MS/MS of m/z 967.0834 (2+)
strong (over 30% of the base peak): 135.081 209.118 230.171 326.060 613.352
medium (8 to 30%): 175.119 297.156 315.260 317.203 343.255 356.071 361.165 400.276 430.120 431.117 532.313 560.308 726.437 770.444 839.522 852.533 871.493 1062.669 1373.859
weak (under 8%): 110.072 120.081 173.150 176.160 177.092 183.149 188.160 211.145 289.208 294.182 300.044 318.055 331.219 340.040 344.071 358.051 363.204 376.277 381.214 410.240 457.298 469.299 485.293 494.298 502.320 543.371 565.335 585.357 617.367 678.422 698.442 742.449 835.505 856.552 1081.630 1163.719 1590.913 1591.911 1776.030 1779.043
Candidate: [TMT6plex]-IGC[Carbamidomethyl]PLTPLPPVSIAIR [fairly high]
PTMs: a TMT 6/10/11-plex tag on the N-terminus and carbamidomethylation on C3; Formula: C86[13C]4H154N21[15N]O22S; Monoisotopic mass: 1932.1433 Da; Error: +4.6 ppm; Matched intensity: 38%; Bonds covered: 7 of 15; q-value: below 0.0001; Protein match: Rab3 GTPase-activating protein catalytic subunit (Rab3gap1, Q80UJ7); Location: 216-231; Taxon: Mus musculus; Neutral mass: 1932.152 Da; Residues whose order the peaks leave open: P4-L5, P7-L8, P9-I15
Interpreted peaks:
175.119,y1
230.171,cleaved tag
294.182,PPV internal
315.260,a1
343.255,b1
381.214,PPVS internal
400.276,b2
494.298,PPVSI internal
532.313,a3
560.308,b3
565.335,PPVSIA internal
678.422,y13-H2O++
742.449,a5
770.444,b5
835.505,y8-NH3
852.533,y8
871.493,b6
1062.669,y10
1081.630,b8
1163.719,y11
1373.859,y13
1590.913,y15
1591.911,y15 13C

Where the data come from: The sample was prepared from Mus musculus. Peptides were produced with trypsin as the protease. Analysis was carried out on Q Exactive HF.